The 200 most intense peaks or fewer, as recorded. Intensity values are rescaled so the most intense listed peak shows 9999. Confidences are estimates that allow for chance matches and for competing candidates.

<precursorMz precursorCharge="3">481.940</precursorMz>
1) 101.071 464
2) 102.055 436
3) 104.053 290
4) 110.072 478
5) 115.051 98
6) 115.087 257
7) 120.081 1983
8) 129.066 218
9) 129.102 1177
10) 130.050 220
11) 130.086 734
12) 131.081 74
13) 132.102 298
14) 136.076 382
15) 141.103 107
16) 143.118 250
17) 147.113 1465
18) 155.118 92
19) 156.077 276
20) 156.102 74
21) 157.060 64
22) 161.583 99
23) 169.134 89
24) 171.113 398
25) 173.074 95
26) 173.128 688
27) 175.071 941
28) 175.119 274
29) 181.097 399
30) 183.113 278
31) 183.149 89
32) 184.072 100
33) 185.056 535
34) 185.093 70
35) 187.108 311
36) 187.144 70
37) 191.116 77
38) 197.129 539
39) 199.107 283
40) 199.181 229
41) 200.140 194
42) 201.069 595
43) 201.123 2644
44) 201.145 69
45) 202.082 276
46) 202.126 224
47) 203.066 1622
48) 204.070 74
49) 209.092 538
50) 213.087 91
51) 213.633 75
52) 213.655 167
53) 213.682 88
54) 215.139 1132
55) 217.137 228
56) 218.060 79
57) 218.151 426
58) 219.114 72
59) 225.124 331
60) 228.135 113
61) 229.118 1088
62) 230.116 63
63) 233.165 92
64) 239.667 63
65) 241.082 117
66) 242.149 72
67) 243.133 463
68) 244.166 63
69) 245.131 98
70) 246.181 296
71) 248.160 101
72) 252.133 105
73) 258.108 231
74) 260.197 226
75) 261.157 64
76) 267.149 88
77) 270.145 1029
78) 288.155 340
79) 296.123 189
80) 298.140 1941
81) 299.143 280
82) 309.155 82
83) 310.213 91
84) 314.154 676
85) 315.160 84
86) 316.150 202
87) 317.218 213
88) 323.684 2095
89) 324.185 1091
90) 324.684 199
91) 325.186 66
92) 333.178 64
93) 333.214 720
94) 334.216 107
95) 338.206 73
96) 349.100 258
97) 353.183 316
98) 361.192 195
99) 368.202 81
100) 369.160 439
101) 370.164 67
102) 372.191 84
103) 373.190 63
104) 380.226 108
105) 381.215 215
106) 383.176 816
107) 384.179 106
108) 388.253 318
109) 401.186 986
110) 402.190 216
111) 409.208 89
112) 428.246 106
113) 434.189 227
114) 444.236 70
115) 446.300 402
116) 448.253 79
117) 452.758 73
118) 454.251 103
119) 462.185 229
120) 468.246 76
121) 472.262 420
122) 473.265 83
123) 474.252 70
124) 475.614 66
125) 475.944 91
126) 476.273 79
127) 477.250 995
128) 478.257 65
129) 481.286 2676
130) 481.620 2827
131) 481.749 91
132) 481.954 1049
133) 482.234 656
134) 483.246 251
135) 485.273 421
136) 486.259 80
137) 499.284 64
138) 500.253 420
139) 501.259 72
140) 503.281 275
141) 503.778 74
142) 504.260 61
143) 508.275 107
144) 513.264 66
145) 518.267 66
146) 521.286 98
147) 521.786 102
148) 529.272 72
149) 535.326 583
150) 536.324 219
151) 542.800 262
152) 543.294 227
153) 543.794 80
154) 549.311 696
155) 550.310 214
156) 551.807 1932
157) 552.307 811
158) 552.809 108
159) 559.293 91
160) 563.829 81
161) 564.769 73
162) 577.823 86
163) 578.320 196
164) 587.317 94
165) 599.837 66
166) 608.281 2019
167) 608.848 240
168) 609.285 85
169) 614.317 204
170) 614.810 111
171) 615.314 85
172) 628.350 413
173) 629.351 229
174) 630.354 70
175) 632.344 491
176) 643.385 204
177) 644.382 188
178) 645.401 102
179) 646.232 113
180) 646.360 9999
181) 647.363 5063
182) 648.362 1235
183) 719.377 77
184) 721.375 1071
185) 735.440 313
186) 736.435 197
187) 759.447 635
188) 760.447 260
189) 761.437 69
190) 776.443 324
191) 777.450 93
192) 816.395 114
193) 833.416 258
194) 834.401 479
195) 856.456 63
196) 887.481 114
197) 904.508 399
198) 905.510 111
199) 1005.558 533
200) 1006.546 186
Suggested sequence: DIIPTQMQRLTK
Chance of being right: 99%
PTMs: none; Molecular formula: C62H110N18O19S; Calculated mass: 1442.7915 Da; Share of listed intensity explained: 16%; Backbone bonds with an ion: 8 of 11; Protein's organism: Mus musculus
Interpreted peaks: a2 = 201.123; y9(2+) = 551.807; y1 = 147.113; y1-H2O = 129.102; b2 = 229.118; y9(2+) iso1 = 552.307; y1-NH3 = 130.086; y8 = 1005.558; imm. Q = 101.071; y7 = 904.508; y6 = 776.443; imm. M = 104.053; y8(2+) = 503.281; y9-H2O(2+) = 542.800; y9-NH3(2+) = 543.294; a2 iso1 = 202.126; y7-NH3 = 887.481; y7 iso1 = 905.510; y9(2+) iso2 = 552.809; y5 = 645.401; y2 = 248.160; y6 iso1 = 777.450; y9-NH3(2+) iso1 = 543.794; y8(2+) iso1 = 503.778; y7(2+) = 452.758; y10-NH3(2+) = 599.837
Looks chimeric with: KNELFSNL, 2+, precursor 482.76. Ions: y1 = 132.102; y3 = 333.178; b3 = 372.191; b4 = 485.273; b5 = 632.344; b6 = 719.377; b7 = 833.416

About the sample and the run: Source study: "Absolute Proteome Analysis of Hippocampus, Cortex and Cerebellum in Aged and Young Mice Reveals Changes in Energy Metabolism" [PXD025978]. Sample origin: Mus musculus. Conditions of this sample: strain: C57BL/10J; extract: SDS lysate, MED FASP LysC and trypsin digest. The proteins underwent trypsin digestion. For these measurements the instrument was Q Exactive HF and fragmentation was done by HCD.